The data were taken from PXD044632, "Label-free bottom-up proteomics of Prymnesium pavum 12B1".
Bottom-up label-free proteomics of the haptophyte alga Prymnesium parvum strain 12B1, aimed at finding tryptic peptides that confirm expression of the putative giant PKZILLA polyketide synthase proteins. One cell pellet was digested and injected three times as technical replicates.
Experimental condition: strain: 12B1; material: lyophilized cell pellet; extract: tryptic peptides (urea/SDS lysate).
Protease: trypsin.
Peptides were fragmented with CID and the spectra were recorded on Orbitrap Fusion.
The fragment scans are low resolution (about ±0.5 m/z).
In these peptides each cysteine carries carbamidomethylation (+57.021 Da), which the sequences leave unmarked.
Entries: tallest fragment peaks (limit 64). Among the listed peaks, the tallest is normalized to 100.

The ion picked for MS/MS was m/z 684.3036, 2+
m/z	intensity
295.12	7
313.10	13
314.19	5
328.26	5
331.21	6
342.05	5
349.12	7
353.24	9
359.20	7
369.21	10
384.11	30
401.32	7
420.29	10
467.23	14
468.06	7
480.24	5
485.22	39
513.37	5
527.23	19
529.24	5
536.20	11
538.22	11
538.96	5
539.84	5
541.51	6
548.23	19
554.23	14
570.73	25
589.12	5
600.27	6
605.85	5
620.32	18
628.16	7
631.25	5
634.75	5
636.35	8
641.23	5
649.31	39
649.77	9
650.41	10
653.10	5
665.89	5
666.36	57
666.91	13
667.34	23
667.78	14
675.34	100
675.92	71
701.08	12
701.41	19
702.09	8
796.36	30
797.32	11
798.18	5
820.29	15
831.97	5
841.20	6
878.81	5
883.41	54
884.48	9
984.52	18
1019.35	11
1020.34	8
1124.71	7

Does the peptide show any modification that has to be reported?
Yes. To report: cyclisation to pyroglutamate on the N-terminus.

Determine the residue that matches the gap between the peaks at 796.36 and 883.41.
Observed difference: 87.05. Matching residue: serine (S). Residue mass: 87.03.

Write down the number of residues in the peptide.
Residue count: 13.

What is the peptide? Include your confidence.
(pyro)-QSNATSFTQADSK [0.99]

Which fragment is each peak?
mz,ion
295.12,b3-H2O+
313.10,b3+
331.21,y3-H2O+
349.12,y3+
384.11,b4+
420.29,y4+
467.23,b5-H2O+
485.22,b5+
548.23,y5+
554.23,b6-H2O+
631.25,y6-H2O+
649.31,y6+
675.34,precursor-H2O++
796.36,y7+
797.32,y7+ 13C
820.29,b8+
883.41,y8+
884.48,y8+ 13C
984.52,y9+
1019.35,b10+
1020.34,b10+ 13C

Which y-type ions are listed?
y3, y4, y5, y6, y7, y8 and y9.